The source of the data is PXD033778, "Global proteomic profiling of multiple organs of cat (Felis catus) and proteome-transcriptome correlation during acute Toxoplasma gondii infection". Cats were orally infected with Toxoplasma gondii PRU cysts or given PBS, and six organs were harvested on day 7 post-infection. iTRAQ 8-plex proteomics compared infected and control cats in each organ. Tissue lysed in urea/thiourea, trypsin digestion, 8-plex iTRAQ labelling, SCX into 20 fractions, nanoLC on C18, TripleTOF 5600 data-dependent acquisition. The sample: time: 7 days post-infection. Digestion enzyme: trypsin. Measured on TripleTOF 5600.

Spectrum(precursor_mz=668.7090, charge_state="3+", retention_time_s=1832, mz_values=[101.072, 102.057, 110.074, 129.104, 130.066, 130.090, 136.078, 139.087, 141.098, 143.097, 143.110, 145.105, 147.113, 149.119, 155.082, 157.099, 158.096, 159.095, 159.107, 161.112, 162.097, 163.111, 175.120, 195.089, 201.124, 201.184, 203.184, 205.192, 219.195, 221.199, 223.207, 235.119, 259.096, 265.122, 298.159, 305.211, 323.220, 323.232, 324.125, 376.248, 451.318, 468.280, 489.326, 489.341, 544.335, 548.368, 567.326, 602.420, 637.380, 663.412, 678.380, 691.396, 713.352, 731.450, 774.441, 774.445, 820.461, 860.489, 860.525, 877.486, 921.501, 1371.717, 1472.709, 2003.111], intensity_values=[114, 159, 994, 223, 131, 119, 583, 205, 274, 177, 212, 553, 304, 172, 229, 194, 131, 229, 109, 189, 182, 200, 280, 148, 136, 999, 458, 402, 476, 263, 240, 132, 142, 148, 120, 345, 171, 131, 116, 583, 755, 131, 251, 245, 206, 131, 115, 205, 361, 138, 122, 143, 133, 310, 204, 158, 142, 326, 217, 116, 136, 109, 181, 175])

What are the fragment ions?
y1 = 451.32 | y3 = 637.38 | y4 = 774.44 | b1 = 376.25 | b2 = 489.34 | b3 = 602.42 | b4 = 731.45 | b5 = 860.49 | imm. Q = 101.07 | imm. H = 110.07 | cleaved tag = 305.21

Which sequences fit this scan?
[iTRAQ8plex]-ALLEEIEQHGEK[iTRAQ8plex]
Certainty: 0.99

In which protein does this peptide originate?
Plectin (PYGM, A0ABI7VTX6), residues 1639 to 1650.

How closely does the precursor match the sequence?
Calculated m/z: 668.7122; error: -4.8 ppm.

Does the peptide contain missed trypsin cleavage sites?
No.

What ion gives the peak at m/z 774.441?
m/z 774.441 is identified as y4, representing the last 4 residues (HGEK), charge 1+.